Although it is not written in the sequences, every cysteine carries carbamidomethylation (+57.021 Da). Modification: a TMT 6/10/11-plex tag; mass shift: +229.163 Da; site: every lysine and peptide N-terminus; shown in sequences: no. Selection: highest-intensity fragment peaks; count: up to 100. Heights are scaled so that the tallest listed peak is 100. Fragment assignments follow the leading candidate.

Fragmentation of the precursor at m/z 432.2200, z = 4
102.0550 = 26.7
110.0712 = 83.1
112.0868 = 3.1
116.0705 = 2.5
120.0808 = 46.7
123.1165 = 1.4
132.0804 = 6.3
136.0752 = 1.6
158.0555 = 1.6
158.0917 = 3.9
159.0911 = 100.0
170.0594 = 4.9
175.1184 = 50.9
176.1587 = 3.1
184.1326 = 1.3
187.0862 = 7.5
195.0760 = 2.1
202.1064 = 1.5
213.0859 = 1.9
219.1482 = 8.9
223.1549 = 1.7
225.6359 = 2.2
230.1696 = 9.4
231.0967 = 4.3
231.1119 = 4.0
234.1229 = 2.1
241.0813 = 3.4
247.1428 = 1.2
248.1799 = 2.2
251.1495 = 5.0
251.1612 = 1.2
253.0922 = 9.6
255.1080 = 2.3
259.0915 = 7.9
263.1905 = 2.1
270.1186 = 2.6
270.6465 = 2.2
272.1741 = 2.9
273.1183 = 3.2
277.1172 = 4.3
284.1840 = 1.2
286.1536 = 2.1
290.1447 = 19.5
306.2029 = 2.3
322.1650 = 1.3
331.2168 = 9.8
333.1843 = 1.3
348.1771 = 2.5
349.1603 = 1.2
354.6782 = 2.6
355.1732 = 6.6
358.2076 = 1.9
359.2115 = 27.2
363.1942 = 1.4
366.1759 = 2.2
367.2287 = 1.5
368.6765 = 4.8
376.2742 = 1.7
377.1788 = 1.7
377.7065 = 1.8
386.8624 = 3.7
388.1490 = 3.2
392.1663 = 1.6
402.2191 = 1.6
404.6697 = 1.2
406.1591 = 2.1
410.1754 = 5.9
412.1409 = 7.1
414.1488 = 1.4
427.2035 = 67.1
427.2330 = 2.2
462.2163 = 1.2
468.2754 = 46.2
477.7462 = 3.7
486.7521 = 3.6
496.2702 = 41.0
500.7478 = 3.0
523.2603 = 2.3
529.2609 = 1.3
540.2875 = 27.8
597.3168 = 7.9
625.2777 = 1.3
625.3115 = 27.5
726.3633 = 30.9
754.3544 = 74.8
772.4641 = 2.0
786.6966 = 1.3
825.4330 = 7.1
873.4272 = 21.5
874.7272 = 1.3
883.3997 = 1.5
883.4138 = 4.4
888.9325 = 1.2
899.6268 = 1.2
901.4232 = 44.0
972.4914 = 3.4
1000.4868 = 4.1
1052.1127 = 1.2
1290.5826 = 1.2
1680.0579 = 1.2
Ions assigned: 175.12 [y1], 290.14 [y2], 427.20 [y3], 540.29 [y4], 270.65 [y4++], 726.36 [y5], 825.43 [y6], 486.75 [y7++], 359.21 [b1], 496.27 [b2], 625.31 [b3], 754.35 [b4], 901.42 [b5], 1000.49 [b6], 500.75 [b6++], 158.09 [y1-NH3], 273.12 [y2-NH3], 410.18 [y3-NH3], 523.26 [y4-NH3], 354.68 [y5-H2O++], 355.17 [y5-NH3++], 477.75 [y7-H2O++], 368.68 [b4-H2O++], 883.41 [b5-H2O], 331.22 [a1], 468.28 [a2], 597.32 [a3], 873.43 [a5], 972.49 [a6], 219.15 [int FV-CO], 223.15 [int LH-CO], 231.10 [int EE-CO], 241.08 [int EE-H2O], 247.14 [int FV], 251.15 [int LH], 253.09 [int HD], 259.09 [int EE], 277.12 [int EF], 286.15 [int VW], 366.18 [int LHD], 388.15 [int EEF-H2O], 406.16 [int EEF], 102.06 [imm. E], 110.07 [imm. H], 112.09 [imm. R-NH3], 120.08 [imm. F], 159.09 [imm. W], 230.17 [intact tag]
Candidates:
#1 EHEEFVWLHDR: very high, 99%
Formula: C76[13C]4H113N20[15N]O22
Precursor error: +2.0 ppm
Cleavages seen: 10 of 10
Protein's organism: Nematostella vectensis
Residues the ladder does not order: none

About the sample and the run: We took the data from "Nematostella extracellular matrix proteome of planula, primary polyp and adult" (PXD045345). The sample analysed here came from Nematostella vectensis. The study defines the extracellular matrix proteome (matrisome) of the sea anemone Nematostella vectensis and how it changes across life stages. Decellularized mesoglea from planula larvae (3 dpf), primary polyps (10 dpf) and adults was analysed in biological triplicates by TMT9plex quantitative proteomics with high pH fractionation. Sample conditions: material: decellularized mesoglea (extracellular matrix). Proteins were proteolysed with trypsin. What were the spectra measured on? Q Exactive.